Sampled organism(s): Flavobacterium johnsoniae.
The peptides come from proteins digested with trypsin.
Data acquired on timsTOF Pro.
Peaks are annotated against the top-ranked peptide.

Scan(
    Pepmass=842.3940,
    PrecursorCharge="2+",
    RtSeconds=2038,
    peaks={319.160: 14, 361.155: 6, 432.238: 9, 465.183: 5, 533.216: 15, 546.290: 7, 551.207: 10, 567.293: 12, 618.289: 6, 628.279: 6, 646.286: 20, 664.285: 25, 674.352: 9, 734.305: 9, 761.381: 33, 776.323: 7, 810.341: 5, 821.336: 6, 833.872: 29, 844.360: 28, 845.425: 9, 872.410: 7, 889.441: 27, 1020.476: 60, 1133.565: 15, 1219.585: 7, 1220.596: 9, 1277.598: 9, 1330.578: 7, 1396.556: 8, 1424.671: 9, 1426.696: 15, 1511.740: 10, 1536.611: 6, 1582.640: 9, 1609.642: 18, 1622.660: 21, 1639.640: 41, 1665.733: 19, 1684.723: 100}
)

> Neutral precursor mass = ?
Applying (m/z − 1.00728) × 2 yields 1682.773 Da.

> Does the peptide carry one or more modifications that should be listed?
No reportable modification.

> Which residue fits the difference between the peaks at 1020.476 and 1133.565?
The separation is 113.089, consistent with leucine or isoleucine (L/I) at residue mass 113.084.

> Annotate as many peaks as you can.
319.16 (y3); 432.24 (y4); 546.29 (y5); 674.35 (y6); 761.38 (y7); 889.44 (y8); 1020.48 (y9); 1133.57 (y10); 567.29 (y10++); 1220.60 (y11); 1277.60 (y12); 1424.67 (y13); 1511.74 (y14); 551.21 (b6); 664.29 (b7); 872.41 (y8-NH3); 646.29 (b7-H2O); 833.87 (parent-NH3++)

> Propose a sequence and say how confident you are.
- GDSFGSIMQSQNIGDK	secure, 99%

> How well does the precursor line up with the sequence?
The m/z should be 842.3858 in theory, so the error is +9.8 ppm.

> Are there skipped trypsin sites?
None.